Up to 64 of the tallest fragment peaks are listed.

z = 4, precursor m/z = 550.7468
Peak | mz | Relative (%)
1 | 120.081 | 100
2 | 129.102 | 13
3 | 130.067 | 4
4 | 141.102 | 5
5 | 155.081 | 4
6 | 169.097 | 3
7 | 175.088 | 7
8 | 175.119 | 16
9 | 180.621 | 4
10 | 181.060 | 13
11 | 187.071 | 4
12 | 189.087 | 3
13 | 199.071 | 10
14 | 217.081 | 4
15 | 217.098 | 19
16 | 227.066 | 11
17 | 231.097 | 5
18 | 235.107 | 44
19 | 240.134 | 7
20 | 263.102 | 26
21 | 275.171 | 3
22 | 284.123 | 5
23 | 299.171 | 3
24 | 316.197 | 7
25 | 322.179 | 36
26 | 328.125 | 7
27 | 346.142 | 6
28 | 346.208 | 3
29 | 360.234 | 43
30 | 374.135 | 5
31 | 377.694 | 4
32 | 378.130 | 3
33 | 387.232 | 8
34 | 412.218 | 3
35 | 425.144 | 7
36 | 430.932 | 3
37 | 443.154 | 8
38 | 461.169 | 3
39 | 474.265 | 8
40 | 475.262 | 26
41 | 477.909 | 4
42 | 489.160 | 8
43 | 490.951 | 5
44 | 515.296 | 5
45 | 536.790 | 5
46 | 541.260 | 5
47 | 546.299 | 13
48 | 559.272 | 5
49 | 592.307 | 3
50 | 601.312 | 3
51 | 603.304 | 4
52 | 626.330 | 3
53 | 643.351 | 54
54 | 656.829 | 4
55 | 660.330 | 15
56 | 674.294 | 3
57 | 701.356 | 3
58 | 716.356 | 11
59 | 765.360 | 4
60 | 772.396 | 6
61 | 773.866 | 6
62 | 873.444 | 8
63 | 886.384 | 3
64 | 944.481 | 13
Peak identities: {"y1 +R": 175.119, "y3 +GK": 360.234, "y3²⁺": 180.621, "y4 +N[Deamidated]": 475.262, "y5 +A": 546.299, "y6 +P": 643.351, "y6²⁺": 322.179, "y7 +E": 772.396, "y8 +T": 873.444, "y9 +A": 944.481, "y10²⁺ +K": 536.790, "y11²⁺ +E": 601.312, "y13²⁺ +TE": 716.356, "y13³⁺": 477.909, "y14²⁺ +D": 773.866, "y6-NH3": 626.330, "y7-H2O²⁺": 377.694, "y11-H2O²⁺": 592.307, "y12-H2O²⁺": 656.829, "y14-NH3²⁺": 765.360, "b2-H2O": 227.066, "b3-H2O": 374.135, "b4-H2O": 489.160, "a2": 217.081, "int(PA-CO)": 141.102, "int(PA)": 169.097, "int(AN[Deamidated])": 187.071, "int(TE)": 231.097, "int(DF-CO)": 235.107, "int(DF)": 263.102, "int(PAN[Deamidated])": 284.123, "int(DFD)": 378.130, "F immonium": 120.081}
Suggested sequence: EDFDFDTEEKATEPAN[Deamidated]GKR [0.99]
Modified residues: deamidation on N16
Elemental formula: C93H138N24O38
Theoretical neutral mass: 2198.9604 Da
Bond coverage: 12 of 18
From protein: Putative ankyrin repeat domain-containing protein 26-like protein (ANKRD26P1, Q6NSI1)
Position in protein: 283-301
Protein's organism: Homo sapiens
Precursor neutral mass: 2198.958 Da
Order taken from the database: E1-F5, T7-E8, G17-K18

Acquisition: The material is from Homo sapiens. Fragmentation: HCD.